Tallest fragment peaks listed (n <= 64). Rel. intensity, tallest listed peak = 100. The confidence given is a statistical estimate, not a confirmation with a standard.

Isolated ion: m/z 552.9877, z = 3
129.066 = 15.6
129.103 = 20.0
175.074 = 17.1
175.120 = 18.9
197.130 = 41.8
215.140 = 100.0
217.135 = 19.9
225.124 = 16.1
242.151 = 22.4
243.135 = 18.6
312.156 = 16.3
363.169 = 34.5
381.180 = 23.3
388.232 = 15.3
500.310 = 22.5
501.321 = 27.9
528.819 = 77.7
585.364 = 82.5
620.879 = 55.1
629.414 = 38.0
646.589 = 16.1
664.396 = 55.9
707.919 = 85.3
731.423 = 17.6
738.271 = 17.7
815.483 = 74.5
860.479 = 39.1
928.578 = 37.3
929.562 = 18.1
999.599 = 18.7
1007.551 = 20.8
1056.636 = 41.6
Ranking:
1. ELSSALGAIWKLVNR	confident, 99%
Modifications: none | Molecular formula: C75H125N21O21 | Monoisotopic mass: 1655.9359 Da | Bonds covered: 12 of 14 | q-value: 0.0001 | Residues the ladder does not order: E1-L2, V13-N14
Peak assignments:
ion	m/z
internal-GA	129.066
y1	175.120
a2	215.140
b2-H2O	225.124
internal-ALG	242.151
b2	243.135
b3-H2O	312.156
y3	388.232
y8++	500.310
y4	501.321
y9++	528.819
y10++	585.364
y11++	620.879
y5	629.414
y12++	664.396
y13++	707.919
y6	815.483
y7	928.578
y8	999.599
y9	1056.636

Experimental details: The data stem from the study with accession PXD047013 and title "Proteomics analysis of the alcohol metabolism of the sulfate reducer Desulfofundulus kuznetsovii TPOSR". Organism: Desulfofundulus sp. TPOSR. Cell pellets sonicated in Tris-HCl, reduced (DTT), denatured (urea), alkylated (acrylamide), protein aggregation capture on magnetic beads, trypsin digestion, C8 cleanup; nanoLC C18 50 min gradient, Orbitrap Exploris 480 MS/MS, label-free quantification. The sample: strain: TPOSR (DSM 110707); genome: GCF_011393055.1; material: cells; treatment: lactate (20 mM) as electron donor; time: mid-exponential phase. Proteolytic enzyme: trypsin. Instrument: Orbitrap Exploris 480; fragmentation: HCD.